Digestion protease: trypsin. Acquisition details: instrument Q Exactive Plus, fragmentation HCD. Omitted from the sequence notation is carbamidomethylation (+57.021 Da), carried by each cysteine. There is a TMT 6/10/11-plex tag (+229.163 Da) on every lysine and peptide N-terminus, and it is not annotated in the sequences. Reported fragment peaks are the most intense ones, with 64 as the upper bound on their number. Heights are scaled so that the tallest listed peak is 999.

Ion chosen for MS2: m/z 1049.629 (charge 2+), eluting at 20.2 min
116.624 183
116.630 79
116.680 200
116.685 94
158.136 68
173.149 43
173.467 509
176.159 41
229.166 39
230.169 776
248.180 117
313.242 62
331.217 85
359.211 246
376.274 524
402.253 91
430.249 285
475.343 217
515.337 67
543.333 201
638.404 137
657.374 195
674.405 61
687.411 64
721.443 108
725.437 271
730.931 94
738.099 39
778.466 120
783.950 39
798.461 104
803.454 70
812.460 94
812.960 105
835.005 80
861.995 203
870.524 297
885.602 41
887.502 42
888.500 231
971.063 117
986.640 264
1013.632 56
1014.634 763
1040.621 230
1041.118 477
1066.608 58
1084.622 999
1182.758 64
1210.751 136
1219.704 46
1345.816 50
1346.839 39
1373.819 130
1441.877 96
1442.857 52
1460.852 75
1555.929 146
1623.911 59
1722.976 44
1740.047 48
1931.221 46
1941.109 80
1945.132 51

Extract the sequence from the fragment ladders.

Converting the precursor at m/z 1049.629 (2+) to neutral mass gives 2097.243 Da.

The y series is read from the C-terminus and starts from water plus a proton (19.018):
y1 376.274: +357.256 = K(+229.16)
y2 475.343: +99.069 = V
y3 638.404: +163.061 = Y
y4 725.437: +87.033 = S
y5 888.500: +163.063 = Y
y7 1084.622: +196.122 = possibly P + V (order not shown)
y8 1441.877: +357.255 = K(+229.16)
y9 1555.929: +114.052 = N
y11 1740.047: +184.118 = possibly A + L/I (order not shown)
End of the y ladder to MH+: 358.20 = E with the terminal +229.16

b ladder, read from the N-terminal end, beginning with a proton (1.007):
b1 359.211: +358.204 = E with the terminal +229.16
b2 430.249: +71.038 = A
b3 543.333: +113.084 = L/I
b4 657.374: +114.041 = N
b5 1014.634: +357.260 = K(+229.16)
b7 1210.751: +196.117 = possibly P + V (order not shown)
b8 1373.819: +163.068 = Y
b9 1460.852: +87.033 = S
b10 1623.911: +163.059 = Y
b11 1722.976: +99.065 = V
From the last b ion to the whole peptide (MH+, less water): 357.26 = K(+229.16)

That gives EALNK(196.117 Da)YSYVK; these steps do not settle the rest. L = Leu or Ile.

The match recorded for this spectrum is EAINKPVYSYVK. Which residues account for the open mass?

Gap 196.117 -> PV (196.121)
The whole peptide comes to 2097.244 Da, against 2097.243 measured.

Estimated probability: 0.99
Ion assignments: 376.274 (y1) | 475.343 (y2) | 638.404 (y3) | 725.437 (y4) | 888.500 (y5) | 1084.622 (y7) | 1441.877 (y8) | 721.443 (y8 2+) | 1555.929 (y9) | 778.466 (y9 2+) | 835.005 (y10 2+) | 1740.047 (y11) | 870.524 (y11 2+) | 359.211 (b1) | 430.249 (b2) | 543.333 (b3) | 657.374 (b4) | 1014.634 (b5) | 1210.751 (b7) | 1373.819 (b8) | 687.411 (b8 2+) | 1460.852 (b9) | 730.931 (b9 2+) | 1623.911 (b10) | 812.460 (b10 2+) | 1722.976 (b11) | 861.995 (b11 2+) | 1066.608 (y7-H2O) | 803.454 (b10-H2O 2+) | 331.217 (a1) | 402.253 (a2) | 515.337 (a3) | 986.640 (a5) | 1182.758 (a7) | 1345.816 (a8) | 1040.621 (parent-H2O 2+) | 1041.118 (parent-NH3 2+) | 230.169 (intact tag) | 812.960 (b10 2+ M+1)